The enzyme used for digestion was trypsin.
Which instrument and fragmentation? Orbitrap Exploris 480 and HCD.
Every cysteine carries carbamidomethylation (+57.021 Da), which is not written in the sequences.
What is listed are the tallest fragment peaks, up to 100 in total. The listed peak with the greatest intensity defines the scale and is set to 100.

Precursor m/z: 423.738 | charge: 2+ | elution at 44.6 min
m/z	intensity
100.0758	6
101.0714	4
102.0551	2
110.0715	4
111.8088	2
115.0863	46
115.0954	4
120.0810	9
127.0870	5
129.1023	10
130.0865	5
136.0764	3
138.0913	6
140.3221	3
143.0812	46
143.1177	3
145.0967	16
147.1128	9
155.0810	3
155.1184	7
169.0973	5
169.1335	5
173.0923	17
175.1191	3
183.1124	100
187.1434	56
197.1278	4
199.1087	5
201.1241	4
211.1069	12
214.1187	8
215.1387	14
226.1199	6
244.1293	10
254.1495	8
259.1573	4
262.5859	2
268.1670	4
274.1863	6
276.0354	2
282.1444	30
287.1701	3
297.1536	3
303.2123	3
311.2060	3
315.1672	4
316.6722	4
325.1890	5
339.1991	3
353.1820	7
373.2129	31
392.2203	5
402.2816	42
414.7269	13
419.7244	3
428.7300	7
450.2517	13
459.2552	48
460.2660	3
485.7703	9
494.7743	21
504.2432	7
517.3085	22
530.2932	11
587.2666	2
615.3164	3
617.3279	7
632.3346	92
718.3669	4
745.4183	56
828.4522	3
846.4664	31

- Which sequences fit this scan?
  TLDDVKR 0.99

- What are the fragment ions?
  y1 at 175.1191, a2 at 187.1434, b2-H2O at 197.1278, b2 at 215.1387, y4^2 at 259.1573, y2 at 303.2123, y5^2 at 316.6722, y6^2 at 373.2129, y3 at 402.2816, p-H2O^2 at 414.7269, y4 at 517.3085, y5 at 632.3346, y6 at 745.4183, p at 846.4664

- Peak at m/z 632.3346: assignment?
  Assignment for m/z 632.3346: y5, i.e. the last 5 residues (DDVKR), charge 1+.